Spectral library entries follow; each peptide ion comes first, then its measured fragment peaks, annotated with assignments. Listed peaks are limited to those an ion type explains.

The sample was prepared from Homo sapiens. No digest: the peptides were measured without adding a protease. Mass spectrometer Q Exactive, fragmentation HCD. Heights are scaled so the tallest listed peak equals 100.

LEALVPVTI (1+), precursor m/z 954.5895
623.377 5.2 (b6)
528.340 7.8 (y5)
526.324 17.4 (b5)
498.329 14.4 (a5)
429.271 100.0 (y4)
427.255 29.9 (b4)
413.240 33.1 (internal-EALV)
411.262 9.1 (y4-H2O)
399.260 11.5 (a4)
314.171 28.3 (b3)
298.176 13.6 (internal-PVT)
284.197 7.1 (internal-ALV)
243.134 5.8 (b2)
233.150 20.6 (y2)
213.160 4.4 (internal-LV)
201.087 2.3 (internal-EA)
197.129 23.9 (internal-VP)
169.134 9.1 (internal-VP-CO)
86.097 6.0 (Imm-L/I)
72.082 2.9 (Imm-V)
70.066 2.8 (Imm-P)
P(correct): 0.99

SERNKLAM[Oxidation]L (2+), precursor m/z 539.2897
799.441 17.0 (b7)
728.405 12.4 (b6)
710.396 4.0 (b6-H2O)
615.322 8.5 (b5)
530.780 5.4 (p-NH3(2+))
530.285 6.2 (p-H2O(2+))
507.291 100.0 (p-CH4SO(2+))
473.745 7.1 (b8(2+))
400.225 6.3 (b7(2+))
355.702 3.4 (b6-H2O(2+))
350.175 5.9 (y3)
286.175 3.1 (y3-CH4SO)
279.139 11.8 (y2)
215.139 9.3 (y2-CH4SO)
189.087 6.7 (a2)
132.102 5.5 (y1)
86.097 18.6 (Imm-L/I)
84.081 3.9 (Imm-K-NH3)
P(correct): 0.99

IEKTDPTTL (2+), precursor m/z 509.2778
904.457 11.2 (y8)
887.429 3.0 (y8-NH3)
886.437 9.3 (b8)
868.432 5.2 (b8-H2O)
785.408 8.1 (b7)
775.413 14.4 (y7)
767.394 5.9 (b7-H2O)
587.304 9.2 (b5)
500.270 3.9 (p-H2O(2+))
443.724 3.4 (b8(2+))
434.725 7.7 (b8-H2O(2+))
431.251 4.2 (y4)
384.201 4.5 (b7-H2O(2+))
243.134 19.5 (b2)
233.150 21.4 (y2)
215.139 29.3 (a2)
132.102 22.6 (y1)
86.097 100.0 (Imm-L/I)
84.081 7.2 (Imm-K-NH3)
74.061 16.4 (Imm-T)
P(correct): 0.99

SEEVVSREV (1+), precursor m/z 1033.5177
1016.487 40.2 (p-NH3)
1015.509 79.7 (p-H2O)
916.437 43.7 (b8)
899.414 27.5 (b8-NH3)
817.442 100.0 (y7)
787.398 53.4 (b7)
688.398 89.0 (y6)
544.266 47.5 (b5)
490.264 20.0 (y4)
445.193 50.6 (b4)
P(correct): 0.99

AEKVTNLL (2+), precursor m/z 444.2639
756.425 6.7 (b7)
687.441 4.7 (y6)
643.341 14.6 (b6)
626.315 4.4 (b6-NH3)
428.251 4.3 (b4)
245.186 5.0 (y2)
201.087 15.1 (b2)
173.092 17.2 (a2)
132.102 35.6 (y1)
102.055 6.5 (Imm-E)
86.097 100.0 (Imm-L/I)
84.081 5.8 (Imm-K-NH3)
72.082 21.2 (Imm-V)
P(correct): 0.90